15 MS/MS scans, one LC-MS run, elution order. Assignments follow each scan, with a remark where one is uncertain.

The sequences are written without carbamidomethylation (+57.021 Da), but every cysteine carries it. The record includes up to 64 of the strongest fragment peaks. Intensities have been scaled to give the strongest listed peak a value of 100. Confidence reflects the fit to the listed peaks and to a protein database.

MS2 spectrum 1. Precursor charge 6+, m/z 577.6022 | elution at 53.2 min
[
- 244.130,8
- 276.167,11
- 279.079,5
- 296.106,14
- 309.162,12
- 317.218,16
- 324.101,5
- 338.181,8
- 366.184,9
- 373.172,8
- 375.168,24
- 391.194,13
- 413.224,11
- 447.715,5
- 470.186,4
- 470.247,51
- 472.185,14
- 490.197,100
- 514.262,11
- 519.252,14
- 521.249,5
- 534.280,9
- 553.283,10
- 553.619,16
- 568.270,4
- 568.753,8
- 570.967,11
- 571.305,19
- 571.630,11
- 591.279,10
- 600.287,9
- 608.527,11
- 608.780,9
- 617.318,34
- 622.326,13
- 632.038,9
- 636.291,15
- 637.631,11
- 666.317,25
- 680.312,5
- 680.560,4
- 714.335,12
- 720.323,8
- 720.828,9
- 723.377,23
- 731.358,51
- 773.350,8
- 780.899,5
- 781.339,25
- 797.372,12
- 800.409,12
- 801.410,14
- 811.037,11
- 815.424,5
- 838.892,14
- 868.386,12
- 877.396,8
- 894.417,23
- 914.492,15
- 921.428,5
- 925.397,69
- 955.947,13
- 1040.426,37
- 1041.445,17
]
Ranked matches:
#1 DMKDPHPLHSSIAHPHQESDGTFYNFGHTR with an M+2 precursor (prob. 0.90)
Modifications: none
Elemental formula: C151H216N46O47S
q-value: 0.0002
Assignments: y2 at 276.17, y3 at 413.22, y4 at 470.25, y5 at 617.32, y5²⁺ at 309.16, y6 at 731.36, y6²⁺ at 366.18, y7 at 894.42, y7²⁺ at 447.72, y8²⁺ at 521.25, y10²⁺ at 600.29, b3 at 375.17, b4 at 490.20, y6-NH3 at 714.34, y7-NH3 at 877.40, y10-H2O²⁺ at 591.28, b4-H2O at 472.19, internal-KD at 244.13, internal-LHS at 338.18

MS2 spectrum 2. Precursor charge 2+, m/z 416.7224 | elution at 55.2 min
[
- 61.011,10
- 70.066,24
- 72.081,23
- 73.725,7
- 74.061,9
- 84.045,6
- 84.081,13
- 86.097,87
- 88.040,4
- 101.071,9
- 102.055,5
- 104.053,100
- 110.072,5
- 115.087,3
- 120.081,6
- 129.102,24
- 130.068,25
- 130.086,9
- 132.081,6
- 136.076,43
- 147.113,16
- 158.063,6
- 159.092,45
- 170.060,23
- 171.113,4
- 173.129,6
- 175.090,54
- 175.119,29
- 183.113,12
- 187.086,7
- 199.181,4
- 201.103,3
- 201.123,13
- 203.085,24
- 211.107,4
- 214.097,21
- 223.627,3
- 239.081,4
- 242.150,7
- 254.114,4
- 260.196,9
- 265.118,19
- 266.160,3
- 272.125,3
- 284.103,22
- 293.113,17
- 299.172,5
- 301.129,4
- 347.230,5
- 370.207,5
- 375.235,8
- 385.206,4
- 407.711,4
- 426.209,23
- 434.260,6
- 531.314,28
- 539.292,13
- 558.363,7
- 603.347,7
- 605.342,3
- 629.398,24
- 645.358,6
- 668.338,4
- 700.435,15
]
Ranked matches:
#1 WNPSSLK with an M+1 precursor (prob. 0.95)
Modifications: none
Elemental formula: C38H58N10O11
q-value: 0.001
Source protein: 3-hydroxyisobutyryl-CoA hydrolase, mitochondrial (NEMVEDRAFT_v1g158887, A7RHZ5)
Residues: 357-363
Taxon: Nematostella vectensis
Assignments: y1 at 147.11, y2 at 260.20, y3 at 347.23, y4 at 434.26, y5 at 531.31, y5²⁺ at 266.16, y6 at 645.36, b2 at 301.13, y1-H2O at 129.10, y1-NH3 at 130.09, b2-NH3 at 284.10, precursor-NH3²⁺ at 407.71, internal-PSS-H2O at 254.11, internal-PSS at 272.13, internal-PSSL at 385.21, Imm-P at 70.07, Imm-K-NH3 at 84.08, Imm-L/I at 86.10, Imm-W at 159.09

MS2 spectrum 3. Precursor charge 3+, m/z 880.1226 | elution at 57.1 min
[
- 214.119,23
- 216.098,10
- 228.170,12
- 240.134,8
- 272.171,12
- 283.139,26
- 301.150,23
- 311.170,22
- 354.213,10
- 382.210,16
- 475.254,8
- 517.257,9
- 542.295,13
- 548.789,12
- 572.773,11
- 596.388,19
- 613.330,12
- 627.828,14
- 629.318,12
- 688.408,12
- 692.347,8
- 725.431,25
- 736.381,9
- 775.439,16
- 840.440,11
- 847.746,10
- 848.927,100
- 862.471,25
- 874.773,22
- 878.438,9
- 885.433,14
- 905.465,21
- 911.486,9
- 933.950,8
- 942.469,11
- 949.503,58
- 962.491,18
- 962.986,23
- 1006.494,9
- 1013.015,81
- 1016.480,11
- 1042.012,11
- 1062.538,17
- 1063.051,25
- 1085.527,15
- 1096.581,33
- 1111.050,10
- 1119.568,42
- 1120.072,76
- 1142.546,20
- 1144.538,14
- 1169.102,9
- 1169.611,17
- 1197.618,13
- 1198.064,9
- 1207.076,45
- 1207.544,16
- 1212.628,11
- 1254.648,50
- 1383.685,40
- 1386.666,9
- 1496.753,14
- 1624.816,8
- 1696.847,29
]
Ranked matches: none found

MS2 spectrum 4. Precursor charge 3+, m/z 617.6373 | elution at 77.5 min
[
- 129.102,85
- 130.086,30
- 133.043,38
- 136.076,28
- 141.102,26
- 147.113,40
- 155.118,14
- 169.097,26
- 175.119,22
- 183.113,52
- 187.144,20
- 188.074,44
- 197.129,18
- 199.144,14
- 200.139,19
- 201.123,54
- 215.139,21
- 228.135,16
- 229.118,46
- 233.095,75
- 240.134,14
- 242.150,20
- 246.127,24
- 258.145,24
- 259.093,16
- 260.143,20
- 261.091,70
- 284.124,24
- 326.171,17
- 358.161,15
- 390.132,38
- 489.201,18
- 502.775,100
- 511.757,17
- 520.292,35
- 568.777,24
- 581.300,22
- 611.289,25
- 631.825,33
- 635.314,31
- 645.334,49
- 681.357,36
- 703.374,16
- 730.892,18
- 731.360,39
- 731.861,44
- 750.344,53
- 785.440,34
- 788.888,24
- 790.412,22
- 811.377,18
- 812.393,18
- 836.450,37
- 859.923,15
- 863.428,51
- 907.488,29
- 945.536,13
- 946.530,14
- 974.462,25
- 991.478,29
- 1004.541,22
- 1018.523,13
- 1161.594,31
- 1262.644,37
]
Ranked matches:
#1 MEEVVTGLQIDDGGMKK with an M+1 precursor (prob. 0.99)
Modifications: none
Elemental formula: C77H132N20O28S2
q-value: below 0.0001
Assignments: y1 at 147.11, y5 at 520.29, y6 at 635.31, y7 at 750.34, y8 at 863.43, y9 at 991.48, y11 at 1161.59, y11²⁺ at 581.30, y12 at 1262.64, y12²⁺ at 631.83, y13²⁺ at 681.36, y14²⁺ at 730.89, b2 at 261.09, b3 at 390.13, b4 at 489.20, y1-H2O at 129.10, y1-NH3 at 130.09, y9-NH3 at 974.46, a2 at 233.10, internal-VTG-H2O at 240.13, internal-VTG at 258.15, internal-EEV at 358.16

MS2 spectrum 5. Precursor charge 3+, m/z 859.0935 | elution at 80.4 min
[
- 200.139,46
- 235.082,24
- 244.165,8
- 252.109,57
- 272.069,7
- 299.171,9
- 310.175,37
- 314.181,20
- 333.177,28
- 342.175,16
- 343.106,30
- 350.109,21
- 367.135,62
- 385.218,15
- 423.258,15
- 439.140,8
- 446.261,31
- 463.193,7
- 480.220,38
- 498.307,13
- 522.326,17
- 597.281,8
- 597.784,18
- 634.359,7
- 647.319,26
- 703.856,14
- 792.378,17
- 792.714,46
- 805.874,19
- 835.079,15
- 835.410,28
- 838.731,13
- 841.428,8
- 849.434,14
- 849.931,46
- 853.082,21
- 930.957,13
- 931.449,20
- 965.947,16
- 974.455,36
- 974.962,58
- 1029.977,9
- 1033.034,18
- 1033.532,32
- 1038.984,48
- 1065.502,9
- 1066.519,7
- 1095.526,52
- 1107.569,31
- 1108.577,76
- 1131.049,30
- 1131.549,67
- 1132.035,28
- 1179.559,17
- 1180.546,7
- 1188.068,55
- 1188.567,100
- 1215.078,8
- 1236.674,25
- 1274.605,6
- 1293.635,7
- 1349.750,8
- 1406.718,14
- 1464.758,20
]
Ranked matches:
#1 AKNALESHIFGVRDEMNSELGEK with an M+1 precursor (prob. 0.90)
Modifications: none
Elemental formula: C109H176N32O38S
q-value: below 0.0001
Source protein: Hypoxia up-regulated protein 1 (NEMVEDRAFT_v1g172038, A7SM46)
Residues: 750-772
Taxon: Nematostella vectensis
Assignments: y3 at 333.18, y4 at 446.26, y14²⁺ at 805.87, y16²⁺ at 930.96, y17²⁺ at 974.46, y18²⁺ at 1038.98, y19²⁺ at 1095.53, y20²⁺ at 1131.05, y21²⁺ at 1188.07, y21³⁺ at 792.38, y22³⁺ at 835.08, b2 at 200.14, b3 at 314.18, b4 at 385.22, b5 at 498.31, y17-NH3²⁺ at 965.95, y18-H2O²⁺ at 1029.98, y21-NH3²⁺ at 1179.56, precursor-NH3³⁺ at 853.08, internal-NAL at 299.17, y21³⁺ iso1 at 792.71, y22³⁺ iso1 at 835.41, y17²⁺ iso1 at 974.96, y20²⁺ iso1 at 1131.55, y21²⁺ iso1 at 1188.57

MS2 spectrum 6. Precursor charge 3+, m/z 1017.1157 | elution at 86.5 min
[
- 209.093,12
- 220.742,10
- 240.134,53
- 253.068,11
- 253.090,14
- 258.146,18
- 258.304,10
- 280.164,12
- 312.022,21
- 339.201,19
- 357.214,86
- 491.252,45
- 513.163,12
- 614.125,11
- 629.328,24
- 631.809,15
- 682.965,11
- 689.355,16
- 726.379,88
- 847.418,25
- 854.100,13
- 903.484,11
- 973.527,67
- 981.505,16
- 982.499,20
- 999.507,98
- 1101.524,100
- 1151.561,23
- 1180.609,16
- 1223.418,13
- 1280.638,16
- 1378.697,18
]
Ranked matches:
#1 FNDDDDSSSGGGSMPSLPTPTPSAPPPSSGGK with an M+3 precursor (prob. 0.60)
Assignments: y7 at 629.33, y8 at 726.38, y11 at 981.51, y11²⁺ at 491.25, y14 at 1280.64, y15²⁺ at 689.36, b13-H2O at 1223.42

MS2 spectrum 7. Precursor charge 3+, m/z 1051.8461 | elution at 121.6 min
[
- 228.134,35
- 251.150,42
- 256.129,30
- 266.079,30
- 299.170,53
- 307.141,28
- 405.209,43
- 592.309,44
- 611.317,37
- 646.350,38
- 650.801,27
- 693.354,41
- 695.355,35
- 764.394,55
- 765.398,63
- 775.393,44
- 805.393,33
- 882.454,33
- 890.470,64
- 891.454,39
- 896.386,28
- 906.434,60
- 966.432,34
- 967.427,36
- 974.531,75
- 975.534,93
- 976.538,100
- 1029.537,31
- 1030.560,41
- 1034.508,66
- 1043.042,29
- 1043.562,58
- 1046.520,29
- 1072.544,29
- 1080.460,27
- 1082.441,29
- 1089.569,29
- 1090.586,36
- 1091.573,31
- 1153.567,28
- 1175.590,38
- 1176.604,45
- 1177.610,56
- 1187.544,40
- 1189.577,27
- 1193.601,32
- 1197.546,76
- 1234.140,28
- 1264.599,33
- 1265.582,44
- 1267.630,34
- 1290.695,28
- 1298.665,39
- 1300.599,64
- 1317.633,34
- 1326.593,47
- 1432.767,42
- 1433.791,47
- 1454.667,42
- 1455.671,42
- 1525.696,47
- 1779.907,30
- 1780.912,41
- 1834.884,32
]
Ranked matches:
#1 KVTEENCYYLLTLAQEYQMEQLTER with an M+1 precursor (prob. 0.90)
Modifications: only the fixed ones
Elemental formula: C137H214N34O47S2
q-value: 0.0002
Source protein: BTB domain-containing protein (NEMVEDRAFT_v1g248552, A7T1W2)
Residues: 77-101
Taxon: Nematostella vectensis
Assignments: y3 at 405.21, y5 at 646.35, y6 at 775.39, y7 at 906.43, y8 at 1034.51, y9 at 1197.55, y10 at 1326.59, y11 at 1454.67, y12 at 1525.70, b10 at 1300.60, b10²⁺ at 650.80, b19²⁺ at 1189.58, y15-H2O at 1834.88, b13-H2O²⁺ at 805.39, y11 iso1 at 1455.67

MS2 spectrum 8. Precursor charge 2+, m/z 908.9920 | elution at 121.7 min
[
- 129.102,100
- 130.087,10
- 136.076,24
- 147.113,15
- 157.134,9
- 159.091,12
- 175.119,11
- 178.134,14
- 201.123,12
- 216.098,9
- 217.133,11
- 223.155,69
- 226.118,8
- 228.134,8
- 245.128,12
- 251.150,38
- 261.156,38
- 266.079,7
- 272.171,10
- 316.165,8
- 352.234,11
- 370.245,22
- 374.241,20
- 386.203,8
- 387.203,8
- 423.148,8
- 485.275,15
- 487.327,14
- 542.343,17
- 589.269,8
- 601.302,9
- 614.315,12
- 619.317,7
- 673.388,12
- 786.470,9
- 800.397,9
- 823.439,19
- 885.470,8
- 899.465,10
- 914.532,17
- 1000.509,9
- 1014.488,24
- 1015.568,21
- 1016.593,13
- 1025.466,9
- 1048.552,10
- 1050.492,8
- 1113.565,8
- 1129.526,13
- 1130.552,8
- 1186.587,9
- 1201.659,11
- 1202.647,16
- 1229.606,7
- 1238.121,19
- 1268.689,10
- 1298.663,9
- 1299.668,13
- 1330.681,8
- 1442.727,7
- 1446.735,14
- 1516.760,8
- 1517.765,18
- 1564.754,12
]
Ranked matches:
#1 GLKADEWTGAIADILGGK with an M+2 precursor (prob. 0.99)
Modifications: none
Elemental formula: C81H131N21O26
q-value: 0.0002
Source protein: Alanine--tRNA ligase (NEMVEDRAFT_v1g189992, A7SHU9)
Residues: 909-926
Taxon: Nematostella vectensis
Assignments: y1 at 147.11, y3 at 261.16, y4 at 374.24, y5 at 487.33, y7 at 673.39, y8 at 786.47, y10 at 914.53, y11 at 1015.57, y12 at 1201.66, y15 at 1516.76, b4 at 370.25, b5 at 485.28, b6 at 614.32, b7 at 800.40, y1-H2O at 129.10, y1-NH3 at 130.09, b4-H2O at 352.23, precursor-NH3²⁺ at 899.47, internal-LGG at 228.13, Imm-W at 159.09, y15 iso1 at 1517.77

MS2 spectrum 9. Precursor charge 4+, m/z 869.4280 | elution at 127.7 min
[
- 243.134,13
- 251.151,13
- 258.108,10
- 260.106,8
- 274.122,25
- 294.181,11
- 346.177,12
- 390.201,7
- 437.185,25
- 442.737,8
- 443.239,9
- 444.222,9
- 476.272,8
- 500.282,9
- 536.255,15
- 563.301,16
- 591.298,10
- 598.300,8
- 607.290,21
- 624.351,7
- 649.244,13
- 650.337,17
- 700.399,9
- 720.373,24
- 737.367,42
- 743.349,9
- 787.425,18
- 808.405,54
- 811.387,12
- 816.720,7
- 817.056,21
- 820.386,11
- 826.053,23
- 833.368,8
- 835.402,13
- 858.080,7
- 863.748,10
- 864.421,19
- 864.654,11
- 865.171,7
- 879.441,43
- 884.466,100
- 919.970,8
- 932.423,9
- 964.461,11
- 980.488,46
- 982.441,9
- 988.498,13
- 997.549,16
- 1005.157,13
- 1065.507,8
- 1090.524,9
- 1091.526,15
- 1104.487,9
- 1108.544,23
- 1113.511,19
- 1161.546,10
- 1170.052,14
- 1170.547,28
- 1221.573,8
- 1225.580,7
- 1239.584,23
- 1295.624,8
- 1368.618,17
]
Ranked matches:
#1 ELFAHYTYLSMAAHFGRDDIHLPGFAAFFK with an M+2 precursor (prob. 0.90)
Modifications: none
Elemental formula: C166H230N40O41S
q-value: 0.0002
Source protein: Ferritin (NEMVEDRAFT_v1g208427, A7S8I5)
Residues: 100-129
Taxon: Nematostella vectensis
Assignments: y2 at 294.18, y8 at 884.47, y8²⁺ at 442.74, y9 at 997.55, y11²⁺ at 624.35, b2 at 243.13, b3 at 390.20, b5 at 598.30, b10 at 1225.58, b19²⁺ at 1113.51, b20²⁺ at 1170.05, b21³⁺ at 826.05, b22³⁺ at 863.75, b6-H2O at 743.35, b20-NH3²⁺ at 1161.55, precursor-H2O⁴⁺ at 864.42, internal-MAA at 274.12, internal-PGFAA at 444.22, y8²⁺ iso1 at 443.24, b20²⁺ iso1 at 1170.55

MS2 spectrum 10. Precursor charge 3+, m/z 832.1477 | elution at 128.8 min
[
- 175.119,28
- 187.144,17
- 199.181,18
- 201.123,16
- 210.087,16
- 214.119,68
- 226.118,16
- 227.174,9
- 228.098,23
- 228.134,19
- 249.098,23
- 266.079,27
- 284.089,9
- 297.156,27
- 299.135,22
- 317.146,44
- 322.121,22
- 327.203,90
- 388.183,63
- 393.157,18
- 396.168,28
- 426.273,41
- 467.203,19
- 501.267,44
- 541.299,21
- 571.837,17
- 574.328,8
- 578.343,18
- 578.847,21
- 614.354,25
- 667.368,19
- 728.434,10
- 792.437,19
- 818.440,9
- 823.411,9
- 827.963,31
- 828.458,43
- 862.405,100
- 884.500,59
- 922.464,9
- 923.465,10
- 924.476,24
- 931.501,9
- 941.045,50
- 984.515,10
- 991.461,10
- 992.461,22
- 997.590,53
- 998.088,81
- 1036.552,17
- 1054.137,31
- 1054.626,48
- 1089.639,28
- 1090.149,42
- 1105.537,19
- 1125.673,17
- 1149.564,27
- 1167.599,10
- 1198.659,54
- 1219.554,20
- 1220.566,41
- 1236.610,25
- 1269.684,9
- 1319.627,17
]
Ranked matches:
#1 [Carbamyl]-TTAAILLLAELADRPVHIAHVAR (prob. 0.40)
Assignments: y1 at 175.12, y10²⁺ at 578.34, y14²⁺ at 792.44, y15²⁺ at 827.96, y16²⁺ at 884.50, y17²⁺ at 941.05, y18²⁺ at 997.59, y19²⁺ at 1054.14, y20²⁺ at 1089.64, b3 at 317.15, b4 at 388.18, b5 at 501.27, b6 at 614.35, b2-H2O at 228.10, b3-H2O at 299.14, b19-H2O²⁺ at 998.09, y10²⁺ iso1 at 578.85, y15²⁺ iso1 at 828.46, y20²⁺ iso1 at 1090.15

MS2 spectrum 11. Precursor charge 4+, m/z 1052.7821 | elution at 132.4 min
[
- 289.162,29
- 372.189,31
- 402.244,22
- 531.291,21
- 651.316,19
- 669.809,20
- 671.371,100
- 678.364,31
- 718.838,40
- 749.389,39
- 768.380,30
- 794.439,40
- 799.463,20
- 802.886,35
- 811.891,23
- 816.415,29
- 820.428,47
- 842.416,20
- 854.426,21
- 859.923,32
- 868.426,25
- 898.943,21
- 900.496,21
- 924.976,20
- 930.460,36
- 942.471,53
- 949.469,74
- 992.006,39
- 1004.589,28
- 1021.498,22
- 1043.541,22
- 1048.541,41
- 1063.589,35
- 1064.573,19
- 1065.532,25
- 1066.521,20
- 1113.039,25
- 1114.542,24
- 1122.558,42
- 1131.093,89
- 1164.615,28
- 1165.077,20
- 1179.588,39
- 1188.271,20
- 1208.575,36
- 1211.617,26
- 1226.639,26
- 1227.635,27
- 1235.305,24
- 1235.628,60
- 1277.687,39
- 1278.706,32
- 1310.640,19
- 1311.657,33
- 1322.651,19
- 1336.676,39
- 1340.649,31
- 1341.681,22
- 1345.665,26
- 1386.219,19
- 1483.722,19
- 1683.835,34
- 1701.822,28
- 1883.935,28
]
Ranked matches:
#1 TAAQMAAFVGHHDVVSLIN[Deamidated]NFVSIDDLNYYTKPQGLEK with an M+1 precursor (prob. 0.50)
#2 TAAQMAAFVGHHDVVSLINNFVSIDDLNYYTKPQGLEK with an M+2 precursor (prob. 0.35)
#3 TAAQMAAFVGHHDVVSLINN[Deamidated]FVSIDDLNYYTKPQGLEK with an M+1 precursor (prob. 0.05)
Source protein: MYND-type domain-containing protein (NEMVEDRAFT_v1g196111, A7RER7)
Residues: 110-147
Taxon: Nematostella vectensis
Assignments for the first candidate: y6 at 671.37, y7 at 799.46, y9 at 1063.59, y10 at 1226.64, y14 at 1683.84, y14²⁺ at 842.42, y15²⁺ at 898.94, y16 at 1883.94, y16²⁺ at 942.47, y17²⁺ at 992.01, y18²⁺ at 1065.53, y19²⁺ at 1122.56, y23²⁺ at 1336.68, y24²⁺ at 1386.22, y31³⁺ at 1188.27, y33³⁺ at 1235.63, y36³⁺ at 1345.67, b4 at 372.19, b14²⁺ at 718.84, b15²⁺ at 768.38, b16²⁺ at 811.89, b17²⁺ at 868.43, b18²⁺ at 924.98, b21²⁺ at 1113.04, b32³⁺ at 1179.59, y11-H2O at 1322.65, y21-H2O²⁺ at 1227.64, b10-H2O at 930.46, b16-H2O²⁺ at 802.89, b17-NH3²⁺ at 859.92, b25-NH3²⁺ at 1311.66

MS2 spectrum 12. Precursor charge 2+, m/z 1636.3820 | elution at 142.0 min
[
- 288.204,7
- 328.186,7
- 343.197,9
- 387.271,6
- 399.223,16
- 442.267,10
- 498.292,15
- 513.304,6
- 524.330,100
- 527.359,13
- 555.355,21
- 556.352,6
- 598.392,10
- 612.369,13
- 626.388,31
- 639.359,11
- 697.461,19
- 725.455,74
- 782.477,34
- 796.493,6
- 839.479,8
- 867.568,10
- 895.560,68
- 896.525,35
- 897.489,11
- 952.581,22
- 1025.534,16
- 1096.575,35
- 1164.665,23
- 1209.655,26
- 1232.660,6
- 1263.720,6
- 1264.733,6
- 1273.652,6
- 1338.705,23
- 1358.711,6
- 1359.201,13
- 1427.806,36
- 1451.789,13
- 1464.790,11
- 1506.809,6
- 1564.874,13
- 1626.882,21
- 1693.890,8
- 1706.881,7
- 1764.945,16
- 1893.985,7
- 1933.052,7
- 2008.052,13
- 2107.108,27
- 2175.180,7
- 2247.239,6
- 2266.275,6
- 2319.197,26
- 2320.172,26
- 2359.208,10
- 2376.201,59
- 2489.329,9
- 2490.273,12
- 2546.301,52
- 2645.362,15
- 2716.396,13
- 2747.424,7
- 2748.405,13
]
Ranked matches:
#1 KVDVIAVGIGQDVNEAELLEIAEGGLDHVIR (prob. 0.40)
Assignments: y2 at 288.20, y3 at 387.27, y4 at 524.33, y5 at 639.36, y20²⁺ at 1096.58, y21 at 2320.17, y23 at 2490.27, y26²⁺ at 1359.20, b3 at 343.20, b4 at 442.27, b5 at 555.36, b6 at 626.39, b7 at 725.46, b8 at 782.48, b9 at 895.56, b10 at 952.58, b27 at 2748.41, y22-H2O at 2359.21, a5 at 527.36, a6 at 598.39, a7 at 697.46, a9 at 867.57, internal-DVI at 328.19, internal-DVIA at 399.22

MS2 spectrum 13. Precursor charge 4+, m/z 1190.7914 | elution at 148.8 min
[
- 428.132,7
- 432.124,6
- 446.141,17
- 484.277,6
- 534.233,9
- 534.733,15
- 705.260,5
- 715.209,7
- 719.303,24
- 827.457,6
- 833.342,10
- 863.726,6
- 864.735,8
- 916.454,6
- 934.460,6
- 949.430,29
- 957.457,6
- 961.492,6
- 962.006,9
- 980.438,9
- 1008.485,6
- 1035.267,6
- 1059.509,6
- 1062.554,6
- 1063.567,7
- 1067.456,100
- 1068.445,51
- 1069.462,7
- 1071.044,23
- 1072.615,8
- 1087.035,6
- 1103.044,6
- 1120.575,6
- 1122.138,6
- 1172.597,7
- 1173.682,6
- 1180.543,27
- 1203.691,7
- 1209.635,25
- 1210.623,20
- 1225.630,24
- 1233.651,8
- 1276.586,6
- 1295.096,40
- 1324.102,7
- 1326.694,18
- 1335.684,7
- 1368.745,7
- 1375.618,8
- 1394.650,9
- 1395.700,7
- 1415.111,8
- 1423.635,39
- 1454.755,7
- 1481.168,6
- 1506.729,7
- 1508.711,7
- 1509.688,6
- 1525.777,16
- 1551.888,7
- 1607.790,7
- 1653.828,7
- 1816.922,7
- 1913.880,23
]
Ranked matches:
#1 MLYNGELLKFPFCDANPCPMDQFEAYVNTIIPHNPAEDCK with an M+1 precursor (prob. 0.90)
Modifications: only the fixed ones
Elemental formula: C211H312N52O64S5
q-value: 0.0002
Source protein: Acid phosphatase (NEMVEDRAFT_v1g239170, A7RLP2)
Residues: 401-440
Taxon: Nematostella vectensis
Assignments: y6 at 719.30, y7 at 833.34, y9 at 1067.46, y9²⁺ at 534.23, y10 at 1180.54, y12 at 1394.65, y13 at 1508.71, y14 at 1607.79, y18²⁺ at 1059.51, y22²⁺ at 1295.10, y22³⁺ at 863.73, y24²⁺ at 1423.64, y24³⁺ at 949.43, b8 at 934.46, b9 at 1062.55, b10 at 1209.64, b16 at 1913.88, b16²⁺ at 957.46, y11-NH3 at 1276.59, y24-NH3²⁺ at 1415.11, b8-H2O at 916.45, y9²⁺ iso1 at 534.73

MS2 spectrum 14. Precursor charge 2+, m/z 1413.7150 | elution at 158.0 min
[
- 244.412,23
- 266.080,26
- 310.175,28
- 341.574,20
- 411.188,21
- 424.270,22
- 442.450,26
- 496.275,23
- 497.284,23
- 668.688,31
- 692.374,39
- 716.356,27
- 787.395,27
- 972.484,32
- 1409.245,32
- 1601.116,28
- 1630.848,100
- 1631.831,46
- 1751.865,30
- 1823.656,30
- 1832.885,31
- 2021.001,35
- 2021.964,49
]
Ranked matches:
#1 VFFGQLLGMSDPLSFTLGQAGYSVYK with an M+1 precursor (prob. 0.90)
Modifications: none
Elemental formula: C133H197N29O37S
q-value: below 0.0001
Source protein: Proline dehydrogenase (NEMVEDRAFT_v1g115782, A7SEU7)
Residues: 459-484
Taxon: Nematostella vectensis
Assignments: y2 at 310.18, y4 at 496.28, y6 at 716.36, y7 at 787.40, y9 at 972.48, y15 at 1630.85, y17 at 1832.89, y19 at 2021.00, b6 at 692.37, b19-NH3 at 2021.96

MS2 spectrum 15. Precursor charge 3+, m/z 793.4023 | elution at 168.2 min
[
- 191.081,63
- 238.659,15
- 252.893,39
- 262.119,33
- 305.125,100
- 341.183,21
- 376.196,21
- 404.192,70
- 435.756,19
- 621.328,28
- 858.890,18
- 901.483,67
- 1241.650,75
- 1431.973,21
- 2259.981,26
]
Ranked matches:
#1 [Carbamyl]-FNVFGDMGILPAATPIANEMVK (prob. 0.40)
Assignments: y8 at 901.48, y12 at 1241.65, y12²⁺ at 621.33, b1 at 191.08, b2 at 305.13, b3 at 404.19, a3 at 376.20, internal-PAAT at 341.18

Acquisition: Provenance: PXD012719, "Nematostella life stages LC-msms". Material from Nematostella vectensis was analysed. The digest was prepared with trypsin. The peptide ions were fragmented by HCD; the mass spectrometer was Q Exactive.